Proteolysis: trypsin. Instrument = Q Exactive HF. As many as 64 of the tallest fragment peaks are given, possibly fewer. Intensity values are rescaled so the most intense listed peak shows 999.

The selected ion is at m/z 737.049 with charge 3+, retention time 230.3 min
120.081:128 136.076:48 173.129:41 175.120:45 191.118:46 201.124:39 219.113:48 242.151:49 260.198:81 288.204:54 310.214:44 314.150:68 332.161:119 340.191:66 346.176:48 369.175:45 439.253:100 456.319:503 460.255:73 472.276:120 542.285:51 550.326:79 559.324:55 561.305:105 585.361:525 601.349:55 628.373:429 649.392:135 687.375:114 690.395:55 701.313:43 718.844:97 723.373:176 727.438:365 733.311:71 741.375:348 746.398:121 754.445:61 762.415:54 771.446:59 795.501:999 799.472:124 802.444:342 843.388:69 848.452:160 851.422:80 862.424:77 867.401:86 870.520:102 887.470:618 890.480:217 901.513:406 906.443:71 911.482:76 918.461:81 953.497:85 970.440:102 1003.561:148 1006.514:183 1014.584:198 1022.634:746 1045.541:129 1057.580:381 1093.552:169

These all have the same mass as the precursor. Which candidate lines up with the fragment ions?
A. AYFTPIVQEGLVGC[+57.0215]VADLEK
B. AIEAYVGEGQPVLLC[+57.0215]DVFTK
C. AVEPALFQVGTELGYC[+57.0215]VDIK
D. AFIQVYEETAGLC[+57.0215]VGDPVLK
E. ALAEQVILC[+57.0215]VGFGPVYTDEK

Option: D; peptide: AFIQVYEETAGLC[+57.0215]VGDPVLK.

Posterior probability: 99%
Peak identities:
y(8)+ 887.47
y(4)+ 456.32
y(6)+ 628.37
y(10)+ 1057.58
y(7)+ 727.44
F immonium 120.08
y(2)+ 260.20
b(7)+ 851.42
b(4)+ 460.26
b(5)+ 559.32
int. AGL 242.15
b(2)+ 219.11
Y immonium 136.08
a(2)+ 191.12
int. VGDP 369.18
int. PVL 310.21